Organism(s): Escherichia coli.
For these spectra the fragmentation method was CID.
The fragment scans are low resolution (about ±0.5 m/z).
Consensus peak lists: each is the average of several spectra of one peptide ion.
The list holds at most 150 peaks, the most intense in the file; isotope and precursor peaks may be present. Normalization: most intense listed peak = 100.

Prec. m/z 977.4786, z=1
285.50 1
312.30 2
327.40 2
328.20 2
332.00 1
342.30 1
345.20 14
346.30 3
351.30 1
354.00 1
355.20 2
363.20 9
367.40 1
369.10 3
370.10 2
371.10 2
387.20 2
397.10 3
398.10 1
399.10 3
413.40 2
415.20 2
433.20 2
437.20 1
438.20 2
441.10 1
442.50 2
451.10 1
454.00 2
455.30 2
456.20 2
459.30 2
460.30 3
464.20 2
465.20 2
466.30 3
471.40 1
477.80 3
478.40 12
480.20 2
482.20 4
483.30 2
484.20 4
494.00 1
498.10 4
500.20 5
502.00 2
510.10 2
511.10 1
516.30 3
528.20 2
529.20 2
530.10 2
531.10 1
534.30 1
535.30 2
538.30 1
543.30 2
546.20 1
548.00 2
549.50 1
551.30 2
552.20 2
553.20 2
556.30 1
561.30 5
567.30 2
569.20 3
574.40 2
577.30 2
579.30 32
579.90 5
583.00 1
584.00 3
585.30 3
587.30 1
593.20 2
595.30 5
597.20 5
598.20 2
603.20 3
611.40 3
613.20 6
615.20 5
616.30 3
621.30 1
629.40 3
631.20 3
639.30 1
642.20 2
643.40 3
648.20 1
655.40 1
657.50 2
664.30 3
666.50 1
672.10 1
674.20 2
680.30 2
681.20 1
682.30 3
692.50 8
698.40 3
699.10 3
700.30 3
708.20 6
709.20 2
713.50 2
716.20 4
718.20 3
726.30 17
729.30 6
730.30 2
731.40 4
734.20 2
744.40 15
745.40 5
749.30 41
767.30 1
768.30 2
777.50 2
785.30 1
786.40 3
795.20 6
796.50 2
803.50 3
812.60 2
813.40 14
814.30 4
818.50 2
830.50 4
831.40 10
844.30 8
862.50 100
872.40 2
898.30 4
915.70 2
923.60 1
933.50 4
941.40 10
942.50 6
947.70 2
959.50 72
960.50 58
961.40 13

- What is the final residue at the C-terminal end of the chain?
  Lysine, K.

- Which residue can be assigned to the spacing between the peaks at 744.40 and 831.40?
  Taking the difference yields 87.00, in agreement with serine (S), residue mass 87.03.

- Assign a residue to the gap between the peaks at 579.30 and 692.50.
  The distance between the peaks is 113.20, which fits the residue mass of leucine or isoleucine (L/I), 113.08.

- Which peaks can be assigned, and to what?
  363.20 -> y3 +ESK | 478.40 -> y4 +D | 579.30 -> y5 +T | 692.50 -> y6 +L | 749.30 -> y7 +G | 862.50 -> y8 +L | 744.40 -> b7 | 831.40 -> b8 +S | 345.20 -> y3-18 | 844.30 -> y8-18 | 726.30 -> b7-18 | 813.40 -> b8-18 | 959.50 -> precursor-18 | 745.40 -> b7 13C | 814.30 -> b8-18 13C

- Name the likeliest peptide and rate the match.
  DLGLTDESK
ID confidence: 99%